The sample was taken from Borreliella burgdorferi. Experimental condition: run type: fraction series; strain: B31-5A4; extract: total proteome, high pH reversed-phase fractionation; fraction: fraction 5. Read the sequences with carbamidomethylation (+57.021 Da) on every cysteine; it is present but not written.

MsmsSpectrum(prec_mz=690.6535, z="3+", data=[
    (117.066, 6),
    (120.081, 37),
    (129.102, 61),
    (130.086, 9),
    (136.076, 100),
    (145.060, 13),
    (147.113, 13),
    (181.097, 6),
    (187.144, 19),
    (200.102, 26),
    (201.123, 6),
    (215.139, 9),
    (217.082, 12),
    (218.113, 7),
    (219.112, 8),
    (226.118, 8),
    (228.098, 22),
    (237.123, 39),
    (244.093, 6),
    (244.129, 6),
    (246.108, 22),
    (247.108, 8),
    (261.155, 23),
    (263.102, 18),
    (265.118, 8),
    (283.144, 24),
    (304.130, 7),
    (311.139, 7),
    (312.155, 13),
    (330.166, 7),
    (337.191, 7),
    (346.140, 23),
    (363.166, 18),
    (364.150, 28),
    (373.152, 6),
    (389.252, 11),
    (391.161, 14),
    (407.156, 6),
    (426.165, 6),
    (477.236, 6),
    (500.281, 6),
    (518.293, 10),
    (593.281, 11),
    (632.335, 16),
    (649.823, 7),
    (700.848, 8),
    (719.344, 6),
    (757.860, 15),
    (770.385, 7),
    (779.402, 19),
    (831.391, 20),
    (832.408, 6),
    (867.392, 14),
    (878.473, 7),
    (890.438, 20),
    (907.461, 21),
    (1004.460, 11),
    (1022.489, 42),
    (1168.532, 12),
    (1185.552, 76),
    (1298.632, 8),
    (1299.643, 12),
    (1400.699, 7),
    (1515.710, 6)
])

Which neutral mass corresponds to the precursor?
2068.939 Da, the result of (m/z minus 1.00728) times 3.

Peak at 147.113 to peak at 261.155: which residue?
With a residue mass of 114.043, asparagine (N) matches the gap of 114.042.

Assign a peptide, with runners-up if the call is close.
SGTYFDTIYN(+0.98)QFNEKNK
Reliability: almost certain

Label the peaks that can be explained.
  147.113 y1
  261.155 y2
  389.252 y3
  518.293 y4
  632.335 y5
  779.402 y6
  907.461 y7
  1022.489 y8
  1185.552 y9
  593.281 y9++
  1298.632 y10
  649.823 y10++
  757.860 y12++
  831.391 y13++
  145.060 b2
  246.108 b3
  129.102 y1-H2O
  130.086 y1-NH3
  244.129 y2-NH3
  500.281 y4-H2O
  890.438 y7-NH3
  1168.532 y9-NH3
  228.098 b3-H2O
  391.161 b4-H2O
  867.392 b8-H2O
  117.066 a2
  218.113 a3
  187.144 internal TI-CO
  215.139 internal TI
  217.082 internal DT
  237.123 internal TY-CO
  244.093 internal N(+0.98)Q
  247.108 internal TY-H2O
  263.102 internal FD
  265.118 internal TY
  283.144 internal YF-CO
  311.139 internal YF
  312.155 internal DTI-H2O
  330.166 internal DTI
  346.140 internal FDT-H2O
  364.150 internal FDT
  407.156 internal YN(+0.98)Q
  426.165 internal YFD
  477.236 internal FDTI
  120.081 immonium F
  136.076 immonium Y
  1299.643 y10 M+1